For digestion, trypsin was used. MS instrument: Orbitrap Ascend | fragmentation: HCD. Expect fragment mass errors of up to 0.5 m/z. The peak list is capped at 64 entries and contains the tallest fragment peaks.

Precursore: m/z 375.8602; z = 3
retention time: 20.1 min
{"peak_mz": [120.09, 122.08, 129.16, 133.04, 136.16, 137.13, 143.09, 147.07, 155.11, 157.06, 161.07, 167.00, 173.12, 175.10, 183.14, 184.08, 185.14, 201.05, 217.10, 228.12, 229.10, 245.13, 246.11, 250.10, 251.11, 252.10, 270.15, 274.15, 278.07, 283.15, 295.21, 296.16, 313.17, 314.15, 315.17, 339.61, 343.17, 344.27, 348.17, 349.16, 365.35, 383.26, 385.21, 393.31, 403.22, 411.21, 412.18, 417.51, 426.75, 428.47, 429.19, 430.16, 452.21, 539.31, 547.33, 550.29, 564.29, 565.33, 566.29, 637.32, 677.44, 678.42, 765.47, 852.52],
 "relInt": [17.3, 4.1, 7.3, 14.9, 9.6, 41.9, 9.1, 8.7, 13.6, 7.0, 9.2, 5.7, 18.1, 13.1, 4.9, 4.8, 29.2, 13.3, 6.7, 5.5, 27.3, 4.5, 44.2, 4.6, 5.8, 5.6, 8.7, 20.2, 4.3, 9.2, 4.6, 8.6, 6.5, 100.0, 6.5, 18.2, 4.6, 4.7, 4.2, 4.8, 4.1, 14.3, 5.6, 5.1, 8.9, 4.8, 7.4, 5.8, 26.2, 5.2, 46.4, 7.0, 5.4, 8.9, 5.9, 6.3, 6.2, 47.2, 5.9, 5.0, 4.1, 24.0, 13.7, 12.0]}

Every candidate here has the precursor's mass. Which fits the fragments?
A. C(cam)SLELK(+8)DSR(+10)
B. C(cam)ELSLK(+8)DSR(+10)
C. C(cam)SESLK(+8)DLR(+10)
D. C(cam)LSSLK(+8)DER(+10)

C(cam)LSSLK(+8)DER(+10), option D.

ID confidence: very high
Peak annotations:
| m/z | ion |
|---|---|
| 185.14 | y1 |
| 314.15 | y2 |
| 429.19 | y3 |
| 565.33 | y4 |
| 283.15 | y4++ |
| 678.42 | y5 |
| 339.61 | y5++ |
| 765.47 | y6 |
| 383.26 | y6++ |
| 852.52 | y7 |
| 426.75 | y7++ |
| 274.15 | b2 |
| 296.16 | y2-H2O |
| 411.21 | y3-H2O |
| 412.18 | y3-NH3 |
| 547.33 | y4-H2O |
| 343.17 | b3-H2O |
| 133.04 | a1 |
| 246.11 | a2 |
| 566.29 | y4 13C |